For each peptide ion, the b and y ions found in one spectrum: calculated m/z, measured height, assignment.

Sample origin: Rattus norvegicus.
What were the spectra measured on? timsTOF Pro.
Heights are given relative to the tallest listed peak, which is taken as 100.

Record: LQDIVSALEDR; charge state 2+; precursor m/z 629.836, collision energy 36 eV
357.177 62 b3
470.261 89 b4
532.273 67 y4
603.310 55 y5
656.361 40 b6
690.342 85 y6
789.410 94 y7
840.483 18 b8
902.494 40 y8
1017.521 100 y9
1145.580 26 y10

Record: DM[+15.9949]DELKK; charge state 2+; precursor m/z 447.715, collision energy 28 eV
263.070 17 b2
275.208 14 y2
378.097 10 b3
388.292 14 y3
507.139 35 b4
517.334 26 y4
620.223 10 b5
632.361 100 y5
779.397 23 y6

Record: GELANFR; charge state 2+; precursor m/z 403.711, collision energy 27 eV
300.155 85 b3
322.187 56 y2
436.230 64 y3
507.267 85 y4
620.352 100 y5
632.304 55 b6

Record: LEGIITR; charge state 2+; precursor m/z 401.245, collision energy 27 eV
243.134 28 b2
276.167 54 y2
300.155 45 b3
389.251 54 y3
413.239 17 b4
502.335 28 y4
559.356 100 y5
688.399 92 y6

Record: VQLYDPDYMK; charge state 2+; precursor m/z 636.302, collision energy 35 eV
278.153 35 y2
341.218 25 b3
441.217 15 y3
504.282 29 b4
556.244 34 y4
619.309 15 b5
653.296 100 y5
768.323 31 y6
831.388 13 b7
931.387 37 y7
994.452 12 b8

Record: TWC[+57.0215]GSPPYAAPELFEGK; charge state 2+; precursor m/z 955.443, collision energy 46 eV
480.245 71 y4
505.186 63 b4
592.218 78 b5
689.271 57 b6
819.425 33 y7
890.462 63 y8
949.387 100 b8
961.499 42 y9
1020.424 26 b9
1091.462 60 b10
1318.668 53 y12
1462.721 40 y14
1622.752 25 y15

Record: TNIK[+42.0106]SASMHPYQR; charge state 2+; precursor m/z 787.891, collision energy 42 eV
216.098 69 b2
329.182 78 b3
466.241 65 y3
499.287 67 b4
563.294 95 y4
586.320 100 b5
657.357 36 b6
700.353 72 y5
744.389 64 b7
831.393 61 y6
875.429 22 b8
918.425 96 y7
989.462 39 y8
1012.488 50 b9
1076.494 55 y9
1246.600 79 y10
1272.604 36 b11
1359.684 52 y11
1400.663 28 b12

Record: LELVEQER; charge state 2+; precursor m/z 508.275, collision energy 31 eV
243.134 53 b2
356.218 79 b3
432.220 44 y3
455.286 23 b4
561.263 55 y4
660.331 55 y5
773.415 100 y6
902.458 55 y7

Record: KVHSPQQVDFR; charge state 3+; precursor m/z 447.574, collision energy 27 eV
268.645 72 y4^2+
322.187 43 y2
339.190 35 b6^2+
365.230 32 b3
437.214 49 y3
452.262 52 b4
536.283 76 y4
549.314 45 b5
664.341 100 y5
677.373 36 b6
792.400 80 y6
805.432 27 b7
889.453 30 y7
976.485 16 y8

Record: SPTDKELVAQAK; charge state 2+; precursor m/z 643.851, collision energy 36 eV
286.140 77 b3
346.208 54 y3
401.167 100 b4
417.246 48 y4
629.398 74 y6
658.304 29 b6
758.441 26 y7
771.388 55 b7
870.457 49 b8
886.536 65 y8
941.494 79 b9
1001.563 12 y9
1069.552 44 b10
1102.610 11 y10
1140.589 19 b11

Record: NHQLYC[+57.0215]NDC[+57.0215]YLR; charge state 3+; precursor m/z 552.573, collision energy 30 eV
252.109 34 b2
288.203 35 y2
306.152 52 y4^2+
363.666 32 y5^2+
380.168 55 b3
451.266 48 y3
493.252 100 b4
500.702 42 y7^2+
523.211 33 b8^2+
582.234 25 y8^2+
611.297 73 y4
656.315 67 b5
684.758 40 b10^2+
726.324 60 y5
816.346 26 b6
840.367 83 y6
930.389 8 b7
1000.398 68 y7
1045.416 37 b8
1205.446 9 b9

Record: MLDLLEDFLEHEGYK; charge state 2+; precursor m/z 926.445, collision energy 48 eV
360.159 57 b3
367.198 58 y3
473.243 63 b4
586.327 82 b5
633.299 71 y5
715.370 54 b6
762.342 100 y6
830.396 69 b7
875.426 70 y7
977.465 43 b8
1022.494 10 y8
1090.549 12 b9
1137.521 46 y9
1219.592 43 b10
1266.564 8 y10
1379.648 94 y11